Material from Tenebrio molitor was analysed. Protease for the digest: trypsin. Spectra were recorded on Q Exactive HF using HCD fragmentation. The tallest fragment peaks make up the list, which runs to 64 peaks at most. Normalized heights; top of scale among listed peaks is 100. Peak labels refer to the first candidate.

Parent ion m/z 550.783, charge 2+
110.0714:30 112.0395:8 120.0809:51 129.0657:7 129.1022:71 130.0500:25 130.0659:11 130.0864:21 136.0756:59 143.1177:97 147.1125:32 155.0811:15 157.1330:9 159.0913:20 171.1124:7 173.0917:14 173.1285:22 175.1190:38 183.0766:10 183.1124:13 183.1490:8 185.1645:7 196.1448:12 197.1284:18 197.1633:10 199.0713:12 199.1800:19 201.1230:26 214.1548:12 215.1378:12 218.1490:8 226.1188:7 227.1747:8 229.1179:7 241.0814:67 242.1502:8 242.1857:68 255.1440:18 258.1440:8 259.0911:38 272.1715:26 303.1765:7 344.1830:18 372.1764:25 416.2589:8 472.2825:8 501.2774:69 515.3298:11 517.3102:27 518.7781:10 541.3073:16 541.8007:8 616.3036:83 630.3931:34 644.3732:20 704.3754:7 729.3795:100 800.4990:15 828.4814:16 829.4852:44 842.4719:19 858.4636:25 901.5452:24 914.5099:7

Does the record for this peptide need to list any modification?
Affirmative: acetylation on the N-terminus.

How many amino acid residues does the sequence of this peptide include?
Its length is 9 residues.

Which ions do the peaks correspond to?
175.1190 = y1 +R; 272.1715 = y2 +P; 501.2774 = y4 +TQ; 616.3036 = y5 +D; 842.4719 = y7 +II; 130.0500 = b1 +(+42.01)-S; 259.0911 = b2 +E; 372.1764 = b3 +I; 255.1440 = y2-NH3; 241.0814 = b2-H2O; 344.1830 = a3

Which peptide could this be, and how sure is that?
(+42.01)-SEIIDTQPR
Estimated probability: 99%
Other possibilities: none

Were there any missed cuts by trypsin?
No missed cleavages.

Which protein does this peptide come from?
RanBD1 domain-containing protein (GEV33_011436, A0A8J6HB03), residues 2 to 10.